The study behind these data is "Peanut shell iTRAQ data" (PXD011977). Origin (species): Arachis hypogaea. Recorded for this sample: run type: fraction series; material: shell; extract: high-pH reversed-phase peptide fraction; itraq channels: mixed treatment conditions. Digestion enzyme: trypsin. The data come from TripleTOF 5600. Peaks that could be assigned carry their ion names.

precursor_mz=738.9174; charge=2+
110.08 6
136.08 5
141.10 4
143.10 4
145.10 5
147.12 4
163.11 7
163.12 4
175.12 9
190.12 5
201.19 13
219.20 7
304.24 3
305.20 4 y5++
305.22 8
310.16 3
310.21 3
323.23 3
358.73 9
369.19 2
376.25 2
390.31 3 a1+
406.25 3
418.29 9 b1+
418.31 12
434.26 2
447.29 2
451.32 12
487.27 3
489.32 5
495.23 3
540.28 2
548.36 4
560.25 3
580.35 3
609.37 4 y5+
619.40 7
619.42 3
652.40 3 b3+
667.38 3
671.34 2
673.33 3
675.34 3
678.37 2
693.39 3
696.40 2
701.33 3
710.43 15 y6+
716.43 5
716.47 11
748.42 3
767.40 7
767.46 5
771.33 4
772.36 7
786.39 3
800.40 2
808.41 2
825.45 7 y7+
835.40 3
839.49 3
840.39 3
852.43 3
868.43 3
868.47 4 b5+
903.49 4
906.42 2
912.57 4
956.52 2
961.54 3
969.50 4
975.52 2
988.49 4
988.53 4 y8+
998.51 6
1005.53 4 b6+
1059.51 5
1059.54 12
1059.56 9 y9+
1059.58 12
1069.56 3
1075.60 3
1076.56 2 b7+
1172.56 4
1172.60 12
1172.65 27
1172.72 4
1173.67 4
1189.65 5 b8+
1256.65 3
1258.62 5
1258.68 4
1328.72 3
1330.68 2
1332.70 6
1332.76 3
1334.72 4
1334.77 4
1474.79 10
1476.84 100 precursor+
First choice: [iTRAQ8plex]-LAYDTHAIIR
Match confidence: 90%
Could also be: -
Monoisotopic mass: 1475.8403 Da
Matched intensity: 29%
Cleavages seen: 8 of 9
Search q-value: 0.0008
Order taken from the database: I9-R10